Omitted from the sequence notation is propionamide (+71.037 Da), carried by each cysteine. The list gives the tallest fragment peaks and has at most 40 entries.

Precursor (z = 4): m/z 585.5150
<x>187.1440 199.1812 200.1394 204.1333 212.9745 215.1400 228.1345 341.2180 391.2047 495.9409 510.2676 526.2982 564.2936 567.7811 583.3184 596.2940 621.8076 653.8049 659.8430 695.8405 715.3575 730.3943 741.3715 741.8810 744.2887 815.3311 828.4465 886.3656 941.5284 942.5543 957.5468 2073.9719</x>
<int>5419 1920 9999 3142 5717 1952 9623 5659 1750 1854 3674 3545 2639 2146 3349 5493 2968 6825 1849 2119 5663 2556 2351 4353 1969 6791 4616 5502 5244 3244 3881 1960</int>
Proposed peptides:
1. TGEHDFGAAFDGDGDRNM(ox)ILGK (0.90)
Matched intensity: 32%
Bonds covered: 8 of 21
Protein: Phosphoglucomutase-1 (PGM1, Q08DP0)
Organism: Bos taurus
Measured neutral mass: 2338.031 Da
Residues the ladder does not order: T1-G7, G14-L20, G21-K22
Annotated peaks: 204.13 y2 | 510.27 y9(2+) | 564.29 y11-CH4SO(2+) | 567.78 y10(2+) | 596.29 y11(2+) | 621.81 y12-CH4SO(2+) | 653.80 y12(2+) | 744.29 b7 | 815.33 b8 | 886.37 b9

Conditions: The sample material stems from Bos taurus. Enzyme used for proteolysis: trypsin. MS used: Q Exactive HF.